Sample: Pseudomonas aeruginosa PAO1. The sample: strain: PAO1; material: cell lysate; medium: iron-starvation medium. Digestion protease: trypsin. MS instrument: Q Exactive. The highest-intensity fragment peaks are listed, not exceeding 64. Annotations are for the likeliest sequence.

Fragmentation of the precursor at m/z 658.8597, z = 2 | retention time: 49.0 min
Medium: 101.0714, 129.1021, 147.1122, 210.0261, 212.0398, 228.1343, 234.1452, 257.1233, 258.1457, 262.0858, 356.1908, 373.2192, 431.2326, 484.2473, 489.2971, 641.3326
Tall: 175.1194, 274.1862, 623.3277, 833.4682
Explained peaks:
- 175.1194: y1 +R
- 274.1862: y2 +V
- 623.3277: y5 +PHD
- 833.4682: y7 +PI
- 228.1343: b3 +VGA
- 356.1908: b4 +Q
- 484.2473: b5 +Q
- 129.1021: a2
- 257.1233: int. QQ
- 101.0714: Imm-Q
Leading candidate: VGAQQPIPHDVR
Confidence: 50%
Close rivals: VGAQQPLPHDVR [50%]
The I/L forms fit the peaks equally well.
Neutral mass: 1315.705 Da